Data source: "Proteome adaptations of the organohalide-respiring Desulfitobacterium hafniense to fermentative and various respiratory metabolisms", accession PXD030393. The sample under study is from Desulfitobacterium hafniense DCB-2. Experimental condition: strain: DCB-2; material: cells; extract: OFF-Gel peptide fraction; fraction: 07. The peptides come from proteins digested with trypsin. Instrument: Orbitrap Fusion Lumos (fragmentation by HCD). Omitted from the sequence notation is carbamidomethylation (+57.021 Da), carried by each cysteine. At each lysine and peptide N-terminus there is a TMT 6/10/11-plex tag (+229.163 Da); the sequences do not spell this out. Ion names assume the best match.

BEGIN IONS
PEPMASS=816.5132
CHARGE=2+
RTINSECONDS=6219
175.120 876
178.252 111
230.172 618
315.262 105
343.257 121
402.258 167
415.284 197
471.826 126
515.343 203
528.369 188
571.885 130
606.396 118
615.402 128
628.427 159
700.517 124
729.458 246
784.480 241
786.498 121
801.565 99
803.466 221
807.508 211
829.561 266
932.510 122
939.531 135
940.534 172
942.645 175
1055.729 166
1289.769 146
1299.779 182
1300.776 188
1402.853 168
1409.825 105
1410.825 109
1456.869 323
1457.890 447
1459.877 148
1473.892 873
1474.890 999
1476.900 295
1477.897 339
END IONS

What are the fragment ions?
175.120 y1; 803.466 y7; 932.510 y8; 1289.769 y9; 343.257 b1; 700.517 b2; 829.561 b3; 942.645 b4; 1055.729 b5; 528.369 b5(2+); 571.885 b6(2+); 615.402 b7(2+); 729.458 b9(2+); 606.396 b7-18(2+); 315.262 a1; 801.565 a3; 807.508 p-18(2+); 230.172 whole tag

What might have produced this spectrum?
1) LKEILSSLDR (0.99)

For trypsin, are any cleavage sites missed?
The count is 1, after K2.

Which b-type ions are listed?
b1, b2, b3, b4, b5, b6, b7 and b9.

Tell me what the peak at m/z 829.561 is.
The annotation at m/z 829.561 is b3, which stands for the first 3 residues (LKE), charge 1+.

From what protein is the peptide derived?
Small ribosomal subunit protein uS4 (rpsD, B8G1Z3), residues 158 to 167.